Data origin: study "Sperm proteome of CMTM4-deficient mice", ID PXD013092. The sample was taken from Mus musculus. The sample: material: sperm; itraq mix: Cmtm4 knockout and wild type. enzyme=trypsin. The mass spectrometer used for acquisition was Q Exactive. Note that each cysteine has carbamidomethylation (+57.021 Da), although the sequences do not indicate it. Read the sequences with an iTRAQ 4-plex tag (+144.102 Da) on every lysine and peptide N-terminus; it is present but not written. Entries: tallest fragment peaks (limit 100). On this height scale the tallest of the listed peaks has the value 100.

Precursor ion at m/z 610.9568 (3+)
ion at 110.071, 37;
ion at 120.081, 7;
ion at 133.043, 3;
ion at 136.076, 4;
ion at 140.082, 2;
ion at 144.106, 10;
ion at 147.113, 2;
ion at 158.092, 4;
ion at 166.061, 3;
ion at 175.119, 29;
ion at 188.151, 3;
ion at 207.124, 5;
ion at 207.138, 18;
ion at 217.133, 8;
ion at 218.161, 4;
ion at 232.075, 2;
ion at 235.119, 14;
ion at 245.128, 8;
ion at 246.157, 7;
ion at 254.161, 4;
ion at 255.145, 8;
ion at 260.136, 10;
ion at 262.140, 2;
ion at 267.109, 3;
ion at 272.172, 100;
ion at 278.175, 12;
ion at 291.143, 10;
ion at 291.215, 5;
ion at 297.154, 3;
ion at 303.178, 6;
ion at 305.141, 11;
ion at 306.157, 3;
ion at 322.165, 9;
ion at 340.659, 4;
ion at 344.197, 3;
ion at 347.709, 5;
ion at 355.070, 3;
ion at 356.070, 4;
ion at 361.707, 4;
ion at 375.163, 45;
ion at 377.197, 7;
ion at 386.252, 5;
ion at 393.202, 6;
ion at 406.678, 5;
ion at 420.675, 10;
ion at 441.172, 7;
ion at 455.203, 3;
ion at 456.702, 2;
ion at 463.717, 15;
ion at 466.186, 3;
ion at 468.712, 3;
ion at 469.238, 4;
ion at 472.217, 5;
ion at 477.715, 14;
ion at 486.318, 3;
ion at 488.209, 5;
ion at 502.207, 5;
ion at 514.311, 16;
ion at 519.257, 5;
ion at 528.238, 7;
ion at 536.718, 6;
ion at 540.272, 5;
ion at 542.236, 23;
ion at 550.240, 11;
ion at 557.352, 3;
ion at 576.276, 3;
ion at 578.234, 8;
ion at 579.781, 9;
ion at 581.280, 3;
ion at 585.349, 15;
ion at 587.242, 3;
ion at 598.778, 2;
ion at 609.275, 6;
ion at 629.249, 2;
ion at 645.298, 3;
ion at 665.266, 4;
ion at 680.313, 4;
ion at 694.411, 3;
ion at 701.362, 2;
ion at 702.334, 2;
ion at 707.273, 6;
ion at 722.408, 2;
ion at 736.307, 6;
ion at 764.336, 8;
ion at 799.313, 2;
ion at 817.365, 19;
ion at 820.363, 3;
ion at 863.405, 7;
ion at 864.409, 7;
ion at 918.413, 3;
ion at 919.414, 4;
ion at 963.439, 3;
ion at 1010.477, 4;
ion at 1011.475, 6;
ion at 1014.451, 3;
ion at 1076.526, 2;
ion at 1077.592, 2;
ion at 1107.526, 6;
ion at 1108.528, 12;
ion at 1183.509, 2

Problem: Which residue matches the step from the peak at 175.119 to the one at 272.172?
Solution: The two peaks differ by 97.053; this matches proline (P), residue mass 97.053.

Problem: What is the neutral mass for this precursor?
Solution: Multiplying (m/z − 1.00728) by 3 gives a neutral mass of 1829.849 Da.

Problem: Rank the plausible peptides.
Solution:
1. TMPGGNDHEIFTDPR | very strong, 99%

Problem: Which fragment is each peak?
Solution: {"y1+": 175.119, "y2+": 272.172, "b1+": 246.157, "b2+": 377.197, "b6+": 702.334, "b7+": 817.365, "b8++": 477.715, "b9++": 542.236, "b10++": 598.778, "y1-NH3+": 158.092, "y2-H2O+": 254.161, "y2-NH3+": 255.145, "b8-H2O++": 468.712, "b14-NH3++": 820.363, "a1+": 218.161, "int(PGGND)": 441.172, "int(PGGNDH)": 578.234, "imm. H": 110.071, "imm. F": 120.081}

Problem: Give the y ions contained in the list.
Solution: y1 and y2.